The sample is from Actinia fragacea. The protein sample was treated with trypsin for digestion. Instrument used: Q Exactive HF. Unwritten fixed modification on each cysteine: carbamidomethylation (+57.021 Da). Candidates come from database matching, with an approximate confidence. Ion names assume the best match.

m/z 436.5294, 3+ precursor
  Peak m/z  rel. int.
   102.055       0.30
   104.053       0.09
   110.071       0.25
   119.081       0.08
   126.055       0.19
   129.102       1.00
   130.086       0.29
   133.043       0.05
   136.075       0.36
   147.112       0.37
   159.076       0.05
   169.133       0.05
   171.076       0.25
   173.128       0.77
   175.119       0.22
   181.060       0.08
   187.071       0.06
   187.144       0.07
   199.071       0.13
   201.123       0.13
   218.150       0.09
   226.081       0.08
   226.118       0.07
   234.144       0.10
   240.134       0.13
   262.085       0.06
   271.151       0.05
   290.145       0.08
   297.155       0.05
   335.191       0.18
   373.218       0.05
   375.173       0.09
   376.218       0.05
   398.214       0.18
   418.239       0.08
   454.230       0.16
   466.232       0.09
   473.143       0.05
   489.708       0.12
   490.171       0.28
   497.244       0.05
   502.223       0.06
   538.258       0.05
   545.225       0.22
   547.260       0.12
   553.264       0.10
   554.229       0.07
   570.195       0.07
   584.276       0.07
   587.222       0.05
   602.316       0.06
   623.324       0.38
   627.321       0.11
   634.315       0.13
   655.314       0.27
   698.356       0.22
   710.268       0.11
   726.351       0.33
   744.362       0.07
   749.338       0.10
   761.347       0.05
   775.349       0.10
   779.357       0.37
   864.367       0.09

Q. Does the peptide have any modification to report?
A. The answer is no.

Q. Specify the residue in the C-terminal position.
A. It is arginine (R).

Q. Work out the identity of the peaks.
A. imm. E 102.055; a2 173.128; y1 175.119; b2 201.123; y2 290.145; y6++ 375.173; y3 418.239; y8++ 489.708; y9-H2O++ 545.225; y9++ 554.229; y5 634.315; y6 749.338; y7 864.367

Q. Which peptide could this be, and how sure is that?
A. SLENDDSEKDR, 0.99

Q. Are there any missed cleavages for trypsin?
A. The chain stayed uncut after K9, which makes 1.